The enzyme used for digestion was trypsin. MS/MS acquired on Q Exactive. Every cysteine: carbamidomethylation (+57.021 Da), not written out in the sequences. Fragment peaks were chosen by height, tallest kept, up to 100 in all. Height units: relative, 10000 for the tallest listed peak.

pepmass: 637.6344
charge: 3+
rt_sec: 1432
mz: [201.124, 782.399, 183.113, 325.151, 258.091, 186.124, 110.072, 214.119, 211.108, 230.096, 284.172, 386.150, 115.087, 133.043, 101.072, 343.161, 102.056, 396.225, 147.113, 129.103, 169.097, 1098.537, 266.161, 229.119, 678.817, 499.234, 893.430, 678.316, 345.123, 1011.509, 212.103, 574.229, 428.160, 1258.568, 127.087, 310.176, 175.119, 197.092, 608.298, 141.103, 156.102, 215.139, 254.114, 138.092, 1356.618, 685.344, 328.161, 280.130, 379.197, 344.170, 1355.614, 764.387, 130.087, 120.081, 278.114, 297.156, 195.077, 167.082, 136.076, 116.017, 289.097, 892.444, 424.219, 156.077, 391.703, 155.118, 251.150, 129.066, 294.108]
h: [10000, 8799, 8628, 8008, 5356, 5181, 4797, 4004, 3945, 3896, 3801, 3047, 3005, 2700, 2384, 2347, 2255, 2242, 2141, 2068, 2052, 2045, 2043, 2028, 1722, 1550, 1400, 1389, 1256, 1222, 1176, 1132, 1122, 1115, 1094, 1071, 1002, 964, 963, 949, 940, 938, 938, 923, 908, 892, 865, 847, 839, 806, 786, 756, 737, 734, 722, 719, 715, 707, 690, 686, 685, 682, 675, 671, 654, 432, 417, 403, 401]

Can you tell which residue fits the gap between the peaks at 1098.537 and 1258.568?
The gap amounts to 160.031; the matching residue is cysteine (C) with carbamidomethylation at residue mass 160.031.

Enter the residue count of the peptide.
It has 16 residues.

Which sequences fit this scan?
- EVNVNPCSTQPCQLHK	99%

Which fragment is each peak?
201.124 is a2+, 782.399 is y6+, 325.151 is b3-H2O+, 258.091 is int(PC), 186.124 is int(VN-CO), 110.072 is Imm-H, 214.119 is int(VN), 211.108 is b2-H2O+, 230.096 is int(PC-CO), 284.172 is y2+, 386.150 is int(QPC), 133.043 is Imm-C(cam), 101.072 is Imm-Q, 343.161 is b3+, 102.056 is a1+, 147.113 is y1+, 129.103 is y1-H2O+, 1098.537 is y9+, 266.161 is y2-H2O+, 229.119 is b2+, 678.817 is y11++ isotope, 499.234 is int(PCQL), 893.430 is y7-NH3+, 678.316 is y11++, 345.123 is int(PCS), 1011.509 is y8+, 212.103 is int(NP), 574.229 is int(PCSTQ), 1258.568 is y10+, 1356.618 is y11+ isotope, 685.344 is y5+, 328.161 is int(NVN), 1355.614 is y11+, 130.087 is y1-NH3+, 289.097 is int(CQ), 424.219 is b4-H2O+, 391.703 is y6++, 251.150 is int(LH)

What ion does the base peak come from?
m/z: 201.124 | Ion: a2+ | Description: the first 2 residues (EV), charge 1+, minus CO